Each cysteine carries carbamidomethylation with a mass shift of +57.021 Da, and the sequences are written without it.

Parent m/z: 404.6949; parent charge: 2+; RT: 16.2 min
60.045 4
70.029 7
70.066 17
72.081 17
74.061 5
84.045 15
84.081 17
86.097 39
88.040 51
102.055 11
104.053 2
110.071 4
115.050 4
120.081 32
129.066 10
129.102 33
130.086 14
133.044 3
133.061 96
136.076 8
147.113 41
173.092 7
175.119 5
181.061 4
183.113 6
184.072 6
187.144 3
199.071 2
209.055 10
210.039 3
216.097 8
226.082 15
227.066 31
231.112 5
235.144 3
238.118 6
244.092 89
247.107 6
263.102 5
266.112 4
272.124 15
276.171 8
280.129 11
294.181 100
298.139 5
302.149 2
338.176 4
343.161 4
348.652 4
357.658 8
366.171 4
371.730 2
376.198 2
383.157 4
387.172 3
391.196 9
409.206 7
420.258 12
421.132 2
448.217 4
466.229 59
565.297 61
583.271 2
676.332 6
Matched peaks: y1 +K = 147.113, y2 +F = 294.181, y3 +D = 409.206, y4 +G = 466.229, y5 +V = 565.297, b2 +DQ = 244.092, b3 +V = 343.161, y1-H2O = 129.102, y1-NH3 = 130.086, y2-H2O = 276.171, y3-H2O = 391.196, y4-H2O = 448.217, y6-NH3 = 676.332, y6-H2O++ = 338.176, b2-H2O = 226.082, b2-NH3 = 227.066, b4-NH3 = 383.157, a1 = 88.040, a2 = 216.097, int. DF = 263.102, int. VGD = 272.124, imm(V) = 72.081, imm(Q-NH3) = 84.045, imm(K-NH3) = 84.081, imm(F) = 120.081
Best match: DQVGDFK - 99%
Theoretical neutral mass: 807.3763 Da
Precursor error: -1.3 ppm
Matched intensity: 66%
Cleavages seen: 5 of 6
Precursor neutral mass: 807.375 Da

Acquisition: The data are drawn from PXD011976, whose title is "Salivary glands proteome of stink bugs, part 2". Biological source: Nezara viridula. Protein cleavage by trypsin. The peptides were measured on Q Exactive Plus.